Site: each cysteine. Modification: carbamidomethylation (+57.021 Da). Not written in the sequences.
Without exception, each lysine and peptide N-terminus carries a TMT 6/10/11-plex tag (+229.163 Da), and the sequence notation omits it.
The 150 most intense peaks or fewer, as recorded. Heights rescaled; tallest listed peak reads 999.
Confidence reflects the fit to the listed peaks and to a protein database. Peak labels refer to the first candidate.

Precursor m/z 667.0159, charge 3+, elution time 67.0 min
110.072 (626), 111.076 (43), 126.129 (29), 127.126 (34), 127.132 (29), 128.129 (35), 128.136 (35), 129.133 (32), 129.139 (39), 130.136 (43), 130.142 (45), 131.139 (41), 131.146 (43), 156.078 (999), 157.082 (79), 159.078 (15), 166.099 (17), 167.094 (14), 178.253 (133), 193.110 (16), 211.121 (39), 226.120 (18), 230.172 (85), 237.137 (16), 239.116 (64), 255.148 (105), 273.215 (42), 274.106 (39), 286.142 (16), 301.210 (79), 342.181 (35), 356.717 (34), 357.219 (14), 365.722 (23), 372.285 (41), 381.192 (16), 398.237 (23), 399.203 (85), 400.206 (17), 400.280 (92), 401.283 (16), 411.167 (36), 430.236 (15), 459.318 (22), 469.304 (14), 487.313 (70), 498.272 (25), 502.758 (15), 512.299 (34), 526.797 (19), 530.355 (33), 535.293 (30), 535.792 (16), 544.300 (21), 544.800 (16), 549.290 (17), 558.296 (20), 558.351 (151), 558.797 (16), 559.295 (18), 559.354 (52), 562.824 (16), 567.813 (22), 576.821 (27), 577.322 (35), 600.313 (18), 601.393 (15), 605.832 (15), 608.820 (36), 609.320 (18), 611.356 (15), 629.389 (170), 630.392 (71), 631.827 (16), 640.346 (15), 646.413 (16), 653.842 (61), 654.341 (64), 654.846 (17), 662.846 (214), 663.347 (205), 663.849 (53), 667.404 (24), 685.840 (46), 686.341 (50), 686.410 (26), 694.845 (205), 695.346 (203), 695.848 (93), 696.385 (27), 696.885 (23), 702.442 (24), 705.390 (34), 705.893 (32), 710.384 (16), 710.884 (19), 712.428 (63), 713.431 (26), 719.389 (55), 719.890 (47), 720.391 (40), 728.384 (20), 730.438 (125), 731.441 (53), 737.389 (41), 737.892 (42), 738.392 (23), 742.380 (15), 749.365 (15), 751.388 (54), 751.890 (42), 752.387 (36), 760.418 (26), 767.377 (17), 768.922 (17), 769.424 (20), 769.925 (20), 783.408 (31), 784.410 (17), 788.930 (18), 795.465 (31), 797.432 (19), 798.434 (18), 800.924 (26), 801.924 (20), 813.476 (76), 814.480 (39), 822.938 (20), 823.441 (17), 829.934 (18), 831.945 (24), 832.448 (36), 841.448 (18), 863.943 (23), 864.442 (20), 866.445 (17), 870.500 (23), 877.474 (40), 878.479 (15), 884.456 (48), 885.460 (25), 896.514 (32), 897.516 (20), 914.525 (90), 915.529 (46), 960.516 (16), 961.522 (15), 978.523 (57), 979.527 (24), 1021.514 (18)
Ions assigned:
ion	m/z
y1 +H	156.078
y2 +V	255.148
y3 +S	342.181
y4 +G	399.203
y5 +V	498.272
y6 +I	611.356
y8 +GD	783.408
y9 +T	884.456
y10 +H	1021.514
b1 +A	301.210
b2 +V	400.280
b3 +S	487.313
b4 +A	558.351
b5 +A	629.389
b6 +T	730.438
b7 +M[Oxidation]	877.474
b8 +T	978.523
b9^2 +H	558.296
b10^2 +T	608.820
b12^2 +GD	694.845
b13^2 +I	751.388
b14^2 +V	800.924
y2-H2O	237.137
y4-H2O	381.192
y9-H2O	866.445
b3-H2O	469.304
b6-H2O	712.428
b7-CH4SO	813.476
b8-CH4SO	914.525
b8-H2O	960.516
b9-H2O^2	549.290
b12-H2O^2	685.840
b13-H2O^2	742.380
b16-H2O^2	863.943
a1	273.215
a2	372.285
a3	459.318
a4	530.355
a5	601.393
a6	702.442
int. SA	159.078
int. TH-CO	211.121
int. TH	239.116
int. TGD	274.106
int. GDI	286.142
int. IVGS	357.219
int. HTGD	411.167
imm. H	110.072
cleaved tag	230.172
reporter ion	126.129
reporter ion	127.126
reporter ion	127.132
reporter ion	128.129
reporter ion	128.136
reporter ion	129.133
reporter ion	129.139
reporter ion	130.136
reporter ion	130.142
reporter ion	131.139
reporter ion	131.146
imm. H isotope	111.076
y1 isotope	157.082
y4 isotope	400.206
b2 isotope	401.283
b9^2 isotope	558.797
b9^2 2nd isotope	559.295
b4 isotope	559.354
b10^2 isotope	609.320
b5 isotope	630.392
b12-H2O^2 isotope	686.341
b12^2 isotope	695.346
b12^2 2nd isotope	695.848
b6-H2O isotope	713.431
b6 isotope	731.441
b13^2 isotope	751.890
b13^2 2nd isotope	752.387
y8 isotope	784.410
b7-CH4SO isotope	814.480
b16-H2O^2 isotope	864.442
b7 isotope	878.479
y9 isotope	885.460
b8-CH4SO isotope	915.529
b8-H2O isotope	961.522
b8 isotope	979.527
Peptide matches:
* AVSAATM[Oxidation]THTGDIVGSVH 0.99
Mass error: +10.8 ppm | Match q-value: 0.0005 | From protein: non-specific serine/threonine protein kinase (Dhaf_3844, B8FS72) | Protein's organism: Desulfitobacterium hafniense | Precursor neutral mass: 1998.026 Da | Termini: one end was not made by the enzyme | Order taken from the database: G11-D12

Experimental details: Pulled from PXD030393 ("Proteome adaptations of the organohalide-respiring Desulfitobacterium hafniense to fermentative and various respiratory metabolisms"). Taxonomy: Desulfitobacterium hafniense DCB-2. Conditions of this sample: strain: DCB-2; material: cells; extract: OFF-Gel peptide fraction; fraction: 08. Proteins were cut into peptides with trypsin. Peptides were fragmented with HCD and the spectra were recorded on Orbitrap Fusion Lumos.